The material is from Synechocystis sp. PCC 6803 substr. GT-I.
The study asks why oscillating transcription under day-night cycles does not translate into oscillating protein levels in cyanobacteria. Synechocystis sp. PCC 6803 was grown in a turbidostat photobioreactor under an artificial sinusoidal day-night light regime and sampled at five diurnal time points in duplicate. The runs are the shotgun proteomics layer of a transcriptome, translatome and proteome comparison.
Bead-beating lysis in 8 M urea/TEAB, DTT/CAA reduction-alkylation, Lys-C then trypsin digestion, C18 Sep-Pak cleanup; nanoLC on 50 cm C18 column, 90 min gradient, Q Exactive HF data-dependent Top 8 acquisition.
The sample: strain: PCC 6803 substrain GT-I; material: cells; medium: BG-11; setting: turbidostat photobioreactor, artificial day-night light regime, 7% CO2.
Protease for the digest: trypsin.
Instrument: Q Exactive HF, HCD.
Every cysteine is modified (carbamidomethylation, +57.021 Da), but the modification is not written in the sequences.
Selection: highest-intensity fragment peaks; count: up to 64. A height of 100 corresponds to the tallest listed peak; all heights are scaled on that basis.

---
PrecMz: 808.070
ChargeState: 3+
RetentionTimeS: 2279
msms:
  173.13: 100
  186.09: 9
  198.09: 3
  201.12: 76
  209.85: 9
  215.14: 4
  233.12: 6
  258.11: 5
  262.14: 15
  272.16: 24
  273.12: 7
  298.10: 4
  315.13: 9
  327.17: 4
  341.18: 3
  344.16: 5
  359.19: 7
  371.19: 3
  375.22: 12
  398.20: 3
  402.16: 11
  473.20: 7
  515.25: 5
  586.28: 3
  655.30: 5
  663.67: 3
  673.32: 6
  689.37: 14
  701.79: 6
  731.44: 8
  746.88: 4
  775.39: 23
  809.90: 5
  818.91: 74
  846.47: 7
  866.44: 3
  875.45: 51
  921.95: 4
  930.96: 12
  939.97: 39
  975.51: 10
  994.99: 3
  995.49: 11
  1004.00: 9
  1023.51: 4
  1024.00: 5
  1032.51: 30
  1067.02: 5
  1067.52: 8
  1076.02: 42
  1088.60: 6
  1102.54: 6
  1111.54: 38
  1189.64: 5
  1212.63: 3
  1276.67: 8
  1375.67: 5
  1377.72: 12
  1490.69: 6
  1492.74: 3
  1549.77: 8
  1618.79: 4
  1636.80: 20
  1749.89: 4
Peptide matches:
1. SLASGQEISGDTSTLEDRTVLDK [99%]
Monoisotopic mass: 2421.1871 Da | Bond coverage: 18 of 22 | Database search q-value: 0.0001 | Protein: Acetyl-coenzyme A synthetase (acsA, Q55404) | Location: 627-649 | Precursor neutral mass: 2421.188 Da | Order not fixed by the main ion series: S1-L2, R18-V20, D22-K23
Fragment annotation: y2 (262.14), y3 (375.22), y6 (731.44), y7 (846.47), y8 (975.51), y9 (1088.60), y10 (1189.64), y11 (1276.67), y12 (1377.72), y12 2+ (689.37), y13 (1492.74), y13 2+ (746.88), y14 (1549.77), y14 2+ (775.39), y15 (1636.80), y15 2+ (818.91), y16 (1749.89), y16 2+ (875.45), y17 2+ (939.97), y18 2+ (1004.00), y19 2+ (1032.51), y20 2+ (1076.02), y21 2+ (1111.54), b2 (201.12), b3 (272.16), b4 (359.19), b7 (673.32), y15-H2O (1618.79), y15-H2O 2+ (809.90), y16-H2O 2+ (866.44), y17-H2O 2+ (930.96), y18-H2O 2+ (994.99), y18-NH3 2+ (995.49), y19-H2O 2+ (1023.51), y19-NH3 2+ (1024.00), y20-H2O 2+ (1067.02), y20-NH3 2+ (1067.52), y21-H2O 2+ (1102.54), b4-H2O (341.18), b5-H2O (398.20), b7-H2O (655.30), a2 (173.13), internal GQ (186.09), internal TL (215.14), internal QE (258.11), internal SGQ (273.12), internal GQE (315.13), internal ASGQ (344.16), internal QEI (371.19), internal SGQE (402.16)